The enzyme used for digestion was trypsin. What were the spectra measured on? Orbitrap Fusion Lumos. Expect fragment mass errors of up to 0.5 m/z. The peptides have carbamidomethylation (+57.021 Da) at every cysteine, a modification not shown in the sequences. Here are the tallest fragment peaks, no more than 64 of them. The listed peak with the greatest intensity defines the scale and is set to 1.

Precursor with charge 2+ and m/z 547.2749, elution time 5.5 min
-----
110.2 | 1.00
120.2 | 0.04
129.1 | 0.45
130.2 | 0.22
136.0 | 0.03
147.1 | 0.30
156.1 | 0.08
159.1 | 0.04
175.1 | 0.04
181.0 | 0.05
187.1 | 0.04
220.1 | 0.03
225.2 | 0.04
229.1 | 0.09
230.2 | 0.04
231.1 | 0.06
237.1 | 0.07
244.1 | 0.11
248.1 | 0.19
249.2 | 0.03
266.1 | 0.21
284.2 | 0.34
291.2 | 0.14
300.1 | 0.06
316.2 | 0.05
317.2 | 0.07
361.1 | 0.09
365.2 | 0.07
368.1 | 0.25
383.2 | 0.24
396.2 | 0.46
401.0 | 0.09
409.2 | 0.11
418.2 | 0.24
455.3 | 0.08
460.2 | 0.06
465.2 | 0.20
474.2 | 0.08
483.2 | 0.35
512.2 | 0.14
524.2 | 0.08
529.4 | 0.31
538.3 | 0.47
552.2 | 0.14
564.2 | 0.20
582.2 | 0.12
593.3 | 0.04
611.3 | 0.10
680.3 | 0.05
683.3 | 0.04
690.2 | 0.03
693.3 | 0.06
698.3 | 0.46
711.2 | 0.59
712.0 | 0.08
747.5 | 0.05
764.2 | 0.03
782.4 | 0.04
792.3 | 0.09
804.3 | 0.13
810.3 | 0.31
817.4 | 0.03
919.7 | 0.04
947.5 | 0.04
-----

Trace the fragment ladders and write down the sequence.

The neutral mass calculated from the precursor m/z 547.2749 and charge 2+ is 1092.535 Da.

Reading the y ions from the C-terminus, with water plus a proton (19.018) as the start:
y1 147.1: +128.1 = K/Q
y2 284.2: +137.1 = H
y3 383.2: +99.0 = V
y4 512.2: +129.0 = E
y5 611.3: +99.1 = V
y6 698.3: +87.0 = S
From the last y ion to the intact peptide (MH+): 395.2 = a stretch of undetermined residues

The b-ion series, read from the N-terminus, with a start of 1.007 (one proton):
b(n) 396.2: +395.2 = a stretch of undetermined residues
b(n) 483.2: +87.0 = S
b(n) 582.2: +99.0 = V
b(n) 711.2: +129.0 = E
b(n) 810.3: +99.1 = V
b(n) 947.5: +137.2 = H
The last b ion falls 128.0 short of MH+ minus water, which corresponds to K/Q

Reading, N- to C-terminus: (395.2 Da)SVEVH(K/Q) (unresolved stretches are given as masses).

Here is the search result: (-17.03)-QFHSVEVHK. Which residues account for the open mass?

395.2 = (-17.03)-QFH (calculated 395.159)
Whole peptide: calculated 1092.535 Da, measured 1092.535.

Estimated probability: 0.99
Peak annotations: H immonium at 110.2 | F immonium at 120.2 | y1-H2O at 129.1 | y1 at 147.1 | a2 at 231.1 | y2-H2O at 266.1 | y2 at 284.2 | y3-H2O at 365.2 | a3 at 368.1 | y3 at 383.2 | b3 at 396.2 | y7-H2O^2 at 409.2 | y7^2 at 418.2 | b4-H2O at 465.2 | b8^2 at 474.2 | b4 at 483.2 | y4 at 512.2 | prec-H2O^2 at 538.3 | b5-H2O at 564.2 | b5 at 582.2 | y5-H2O at 593.3 | y5 at 611.3 | y6-H2O at 680.3 | a6 at 683.3 | b6-H2O at 693.3 | y6 at 698.3 | b6 at 711.2 | a7 at 782.4 | b7-H2O at 792.3 | b7 at 810.3 | y7-H2O at 817.4 | b8 at 947.5